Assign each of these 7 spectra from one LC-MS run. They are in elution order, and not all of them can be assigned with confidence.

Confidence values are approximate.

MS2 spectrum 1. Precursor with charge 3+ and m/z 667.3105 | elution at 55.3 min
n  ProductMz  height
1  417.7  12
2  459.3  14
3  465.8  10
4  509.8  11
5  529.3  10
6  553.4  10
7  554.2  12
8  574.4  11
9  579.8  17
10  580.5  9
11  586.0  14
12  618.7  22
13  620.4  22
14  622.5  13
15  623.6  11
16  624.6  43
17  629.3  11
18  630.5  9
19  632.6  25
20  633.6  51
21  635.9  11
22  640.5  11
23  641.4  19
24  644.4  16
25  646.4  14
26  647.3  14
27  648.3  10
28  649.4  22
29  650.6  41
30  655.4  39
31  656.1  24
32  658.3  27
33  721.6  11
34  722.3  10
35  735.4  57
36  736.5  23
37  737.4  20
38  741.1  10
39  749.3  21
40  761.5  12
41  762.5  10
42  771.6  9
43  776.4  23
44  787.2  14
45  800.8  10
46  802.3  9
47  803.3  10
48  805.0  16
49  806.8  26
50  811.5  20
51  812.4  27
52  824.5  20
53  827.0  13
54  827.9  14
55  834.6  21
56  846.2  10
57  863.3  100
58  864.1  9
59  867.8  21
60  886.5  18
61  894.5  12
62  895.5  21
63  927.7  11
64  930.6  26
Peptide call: (cam)-HDPSLQPWSASYDPGSAK
ID confidence: 0.55
Alternatives: H(cam)DPSLQPWSASYDPGSAK (confidence 0.15); HD(cam)PSLQPWSASYDPGSAK (confidence 0.05)
Localization is not certain.
Identified fragments for the first candidate: b6 at 735.4 | y12++ at 633.6 | b11++ at 632.6 | b6 13C at 736.5 | y9 at 895.5 | y8 at 824.5 | y5 at 459.3 | y6 at 574.4 | b17++ at 927.7 | b9++ at 553.4 | y16++ at 846.2 | b13++ at 771.6

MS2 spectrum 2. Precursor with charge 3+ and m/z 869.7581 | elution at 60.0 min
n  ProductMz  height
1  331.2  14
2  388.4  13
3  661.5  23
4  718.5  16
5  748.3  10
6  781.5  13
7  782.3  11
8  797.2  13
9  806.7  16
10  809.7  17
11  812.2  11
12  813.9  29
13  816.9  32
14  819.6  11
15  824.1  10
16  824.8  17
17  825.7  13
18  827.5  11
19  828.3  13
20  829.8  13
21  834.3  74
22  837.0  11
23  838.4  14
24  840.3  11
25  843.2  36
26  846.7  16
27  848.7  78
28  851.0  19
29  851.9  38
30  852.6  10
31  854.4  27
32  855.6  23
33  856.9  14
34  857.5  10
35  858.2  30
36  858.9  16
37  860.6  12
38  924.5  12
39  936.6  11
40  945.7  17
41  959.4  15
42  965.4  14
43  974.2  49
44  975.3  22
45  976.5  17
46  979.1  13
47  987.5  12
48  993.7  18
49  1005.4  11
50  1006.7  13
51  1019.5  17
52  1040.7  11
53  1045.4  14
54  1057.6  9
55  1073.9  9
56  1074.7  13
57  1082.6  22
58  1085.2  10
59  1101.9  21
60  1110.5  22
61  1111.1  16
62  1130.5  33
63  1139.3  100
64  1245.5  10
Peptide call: no peptide assigned

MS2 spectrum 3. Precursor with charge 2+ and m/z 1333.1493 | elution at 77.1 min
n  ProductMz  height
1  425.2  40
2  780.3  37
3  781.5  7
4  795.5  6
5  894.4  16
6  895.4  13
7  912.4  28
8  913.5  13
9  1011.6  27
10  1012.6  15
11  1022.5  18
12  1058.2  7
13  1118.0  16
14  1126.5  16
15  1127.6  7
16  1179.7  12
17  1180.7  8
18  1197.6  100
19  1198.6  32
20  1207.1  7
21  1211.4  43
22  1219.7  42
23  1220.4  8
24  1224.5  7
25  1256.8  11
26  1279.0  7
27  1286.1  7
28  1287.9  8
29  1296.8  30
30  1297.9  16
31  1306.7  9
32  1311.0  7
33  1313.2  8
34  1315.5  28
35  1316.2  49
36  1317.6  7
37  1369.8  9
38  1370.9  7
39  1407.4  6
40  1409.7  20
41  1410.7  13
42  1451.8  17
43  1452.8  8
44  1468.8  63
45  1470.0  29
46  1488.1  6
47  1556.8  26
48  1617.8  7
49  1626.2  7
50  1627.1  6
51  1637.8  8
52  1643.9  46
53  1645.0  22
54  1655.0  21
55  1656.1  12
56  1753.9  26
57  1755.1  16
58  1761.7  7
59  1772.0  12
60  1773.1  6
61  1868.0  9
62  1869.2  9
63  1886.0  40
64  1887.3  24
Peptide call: (cam)-GIWHNDNKSFLVWVNEEDHLR
ID confidence: 0.65
Identified fragments: y9 at 1197.6 | b12 at 1468.8 | y13 at 1643.9 | y19++ at 1219.7 | y15 at 1886.0 | y3 at 425.2 | b6 at 780.3 | y9 13C at 1198.6 | y10 at 1296.8 | b12 13C at 1470.0 | y7 at 912.4 | y8 at 1011.6 | b14 at 1753.9 | y12 at 1556.8 | y13 13C at 1645.0 | b13 at 1655.0 | y11 at 1409.7 | b8 at 1022.5 | b12-NH3 at 1451.8 | y18++ at 1126.5 | y10 13C at 1297.9 | b7 at 894.4 | b14 13C at 1755.1 | y8 13C at 1012.6 | y11 13C at 1410.7 | y7 13C at 913.5 | b13 13C at 1656.1 | y14 at 1772.0 | b11 at 1369.8 | b15 13C at 1869.2 | b15 at 1868.0 | b12-NH3 13C at 1452.8 | b13-NH3 at 1637.8 | y17++ at 1058.2 | b11 13C at 1370.9 | y14 13C at 1773.1

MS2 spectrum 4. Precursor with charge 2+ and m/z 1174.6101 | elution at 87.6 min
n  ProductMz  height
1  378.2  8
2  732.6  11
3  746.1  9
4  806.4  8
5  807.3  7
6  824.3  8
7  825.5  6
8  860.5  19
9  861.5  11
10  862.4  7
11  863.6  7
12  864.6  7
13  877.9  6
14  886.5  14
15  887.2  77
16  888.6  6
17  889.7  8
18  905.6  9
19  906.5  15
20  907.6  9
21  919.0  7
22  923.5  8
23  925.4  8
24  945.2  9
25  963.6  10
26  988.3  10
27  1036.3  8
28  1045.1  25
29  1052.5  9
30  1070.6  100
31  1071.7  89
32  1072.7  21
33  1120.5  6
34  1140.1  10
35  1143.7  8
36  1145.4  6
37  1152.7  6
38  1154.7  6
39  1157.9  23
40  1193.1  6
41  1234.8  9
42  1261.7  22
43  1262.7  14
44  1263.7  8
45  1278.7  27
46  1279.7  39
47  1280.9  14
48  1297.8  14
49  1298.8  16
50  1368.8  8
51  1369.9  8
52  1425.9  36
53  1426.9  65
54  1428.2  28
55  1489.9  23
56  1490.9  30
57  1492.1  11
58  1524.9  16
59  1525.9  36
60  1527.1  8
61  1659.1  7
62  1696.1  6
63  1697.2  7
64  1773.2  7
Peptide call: NFYGGN(deam)GIVGAQVPLGAGIALAC(cam)K
ID confidence: 0.80
Alternatives: N(deam)FYGGNGIVGAQVPLGAGIALAC(cam)K (confidence 0.05)
Localization is not certain.
Identified fragments for the first candidate: y11 at 1070.6 | y15 at 1425.9 | b13 at 1278.7 | b13-NH3 at 1261.7 | y9 at 860.5 | y16 at 1524.9 | b9-NH3 at 906.5 | b13-NH3 13C at 1262.7 | y13 at 1297.8 | y7 at 732.6 | y9 13C at 861.5 | b10-NH3 at 963.6 | b9-NH3 13C at 907.6 | y19++ or b9-H2O at 905.6 | b8-H2O at 806.4 | b9 at 923.5 | y14 13C at 1369.9 | y3 at 378.2 | b8 at 824.3 | y14 at 1368.8 | y12-NH3 at 1152.7

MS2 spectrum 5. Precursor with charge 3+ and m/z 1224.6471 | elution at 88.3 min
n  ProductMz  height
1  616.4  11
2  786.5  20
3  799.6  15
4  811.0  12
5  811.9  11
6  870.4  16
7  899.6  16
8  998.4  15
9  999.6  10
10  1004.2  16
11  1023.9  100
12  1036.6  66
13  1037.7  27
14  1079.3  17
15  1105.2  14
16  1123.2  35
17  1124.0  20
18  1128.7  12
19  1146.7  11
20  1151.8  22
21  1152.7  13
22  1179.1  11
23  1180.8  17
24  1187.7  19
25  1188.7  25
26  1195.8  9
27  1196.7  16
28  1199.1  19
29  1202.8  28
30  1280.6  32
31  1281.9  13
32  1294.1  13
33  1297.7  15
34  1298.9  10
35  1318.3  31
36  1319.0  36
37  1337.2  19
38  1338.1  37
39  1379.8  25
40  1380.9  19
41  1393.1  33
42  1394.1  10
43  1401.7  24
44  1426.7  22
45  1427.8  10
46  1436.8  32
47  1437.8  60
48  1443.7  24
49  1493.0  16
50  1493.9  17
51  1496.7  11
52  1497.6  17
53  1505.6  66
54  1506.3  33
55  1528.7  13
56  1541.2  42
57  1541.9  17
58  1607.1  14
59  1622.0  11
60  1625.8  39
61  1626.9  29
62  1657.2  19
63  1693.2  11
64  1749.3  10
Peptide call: SSLATMAHAQSLVEAQPNVDKLVEDHLAVQSLIR isolated at M+1
ID confidence: 0.50
Alternatives: SSLATMAHAQSLVEAQPN(deam)VDKLVEDHLAVQSLIR (confidence 0.20); SSLATMAHAQ(deam)SLVEAQPNVDKLVEDHLAVQSLIR (confidence 0.05)
Identified fragments for the first candidate: y18++ at 1023.9 | y27++ at 1505.6 | y9 at 1036.6 | y28++ at 1541.2 | b16 at 1625.8 | y20++ at 1123.2 | y11 at 1280.6 | y26++ at 1436.8 | b25++ at 1318.3 | b16 13C at 1626.9 | y9 13C at 1037.7 | y12 at 1379.8 | b27++ at 1443.7 | y25++ at 1401.7 | y10 at 1151.8 | b14 at 1426.7 | y7 at 786.5 | y24++ at 1337.2 | y30++ at 1657.2 | y12 13C at 1380.9 | b15 at 1497.6 | y8 at 899.6 | y27+++ at 1004.2 | b9 at 870.4 | b10 at 998.4 | b13 at 1297.7 | y30+++ at 1105.2 | y10 13C at 1152.7 | y31+++ or b32+++ at 1128.7 | y14++ at 811.0 | y5 at 616.4 | b22++ at 1146.7 | y32++ or b33++ at 1749.3 | b14 13C at 1427.8 | b13 13C at 1298.9 | b10 13C at 999.6

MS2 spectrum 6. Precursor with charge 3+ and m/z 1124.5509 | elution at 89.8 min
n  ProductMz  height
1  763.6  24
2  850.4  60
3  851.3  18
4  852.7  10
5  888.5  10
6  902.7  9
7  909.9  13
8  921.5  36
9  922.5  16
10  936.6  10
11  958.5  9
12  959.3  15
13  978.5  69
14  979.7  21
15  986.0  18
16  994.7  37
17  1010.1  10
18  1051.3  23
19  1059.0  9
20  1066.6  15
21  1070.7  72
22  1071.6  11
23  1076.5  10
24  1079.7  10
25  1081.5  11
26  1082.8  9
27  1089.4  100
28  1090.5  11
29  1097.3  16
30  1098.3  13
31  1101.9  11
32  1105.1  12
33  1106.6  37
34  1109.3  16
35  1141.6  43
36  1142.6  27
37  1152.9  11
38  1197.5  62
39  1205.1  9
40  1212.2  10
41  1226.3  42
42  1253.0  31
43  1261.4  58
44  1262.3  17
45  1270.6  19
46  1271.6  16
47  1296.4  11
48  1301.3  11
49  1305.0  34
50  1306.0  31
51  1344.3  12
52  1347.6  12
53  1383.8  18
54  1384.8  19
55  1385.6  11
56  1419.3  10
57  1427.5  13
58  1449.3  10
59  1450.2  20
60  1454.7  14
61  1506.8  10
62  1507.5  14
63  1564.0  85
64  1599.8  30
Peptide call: VLGAHILGPGAGEM(ox)VN(deam)EAALALEYGASC(cam)EDIAR
ID confidence: 0.45
Alternatives: VLGAHILGP(ox)GAGEMVN(deam)EAALALEYGASC(cam)EDIAR (confidence 0.15); VLGAHILGPGAGEM(ox)VNEAALALEYGASC(cam)EDIAR isolated at M+1 (confidence 0.15)
Identified fragments for the first candidate: b31++ at 1564.0 | y9 at 978.5 | b24++ at 1197.5 | y7 at 850.4 | y10 at 1141.6 | b25++ at 1226.3 | y8 at 921.5 | b27++ at 1305.0 | y10 13C at 1142.6 | y6 at 763.6 | y9 13C at 979.7 | y12 13C at 1384.8 | y11 at 1270.6 | y12 at 1383.8 | y7 13C at 851.3 | y11 13C at 1271.6 | y8 13C at 922.5 | y13 at 1454.7 | b30++ or y29-H2O++ at 1507.5

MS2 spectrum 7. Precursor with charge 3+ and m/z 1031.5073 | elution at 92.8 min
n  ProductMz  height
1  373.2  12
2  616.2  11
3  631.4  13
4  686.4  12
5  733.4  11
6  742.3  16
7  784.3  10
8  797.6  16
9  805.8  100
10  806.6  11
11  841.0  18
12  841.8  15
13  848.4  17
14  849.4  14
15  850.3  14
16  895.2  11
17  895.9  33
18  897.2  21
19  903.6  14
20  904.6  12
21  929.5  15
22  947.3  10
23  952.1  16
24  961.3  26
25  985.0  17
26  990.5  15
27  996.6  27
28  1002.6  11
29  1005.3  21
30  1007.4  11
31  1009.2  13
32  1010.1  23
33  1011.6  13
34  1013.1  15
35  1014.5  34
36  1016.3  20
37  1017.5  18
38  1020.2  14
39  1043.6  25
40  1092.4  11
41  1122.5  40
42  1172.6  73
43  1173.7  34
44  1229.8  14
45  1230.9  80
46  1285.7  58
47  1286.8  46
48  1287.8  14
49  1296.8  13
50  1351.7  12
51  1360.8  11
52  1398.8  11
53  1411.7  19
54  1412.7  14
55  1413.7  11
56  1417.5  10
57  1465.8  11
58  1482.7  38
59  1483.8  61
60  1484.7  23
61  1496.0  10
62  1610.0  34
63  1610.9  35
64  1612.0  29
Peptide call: YGKDATNVGDEGGFAPN(deam)ILENNEALELLK
ID confidence: 0.55
Alternatives: YGKDATN(deam)VGDEGGFAPNILENNEALELLK (confidence 0.20)
Localization is not certain.
Identified fragments for the first candidate: y14++ at 805.8 | y10 at 1172.6 | y11 at 1285.7 | y11 13C at 1286.8 | y21++ at 1122.5 | b15 at 1482.7 | y10 13C at 1173.7 | b19++ at 961.3 | y9 at 1043.6 | b14 at 1411.7 | b15++ at 742.3 | b19-H2O++ at 952.1 | y8 at 929.5 | b14 13C at 1412.7 | y6 at 686.4 | b26-H2O++ at 1351.7 | y3 at 373.2 | y12 at 1398.8 | b26++ at 1360.8 | b27++ at 1417.5

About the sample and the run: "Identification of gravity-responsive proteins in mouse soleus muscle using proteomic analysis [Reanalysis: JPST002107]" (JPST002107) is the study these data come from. Sample origin: Mus musculus. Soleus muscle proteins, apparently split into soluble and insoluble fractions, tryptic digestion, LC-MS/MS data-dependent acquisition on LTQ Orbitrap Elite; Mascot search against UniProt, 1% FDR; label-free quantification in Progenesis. Peptides were generated by digestion with trypsin. MS2 spectra: CID, acquired on LTQ Orbitrap Elite. Low-resolution MS/MS; allow 0.5 m/z on fragment masses.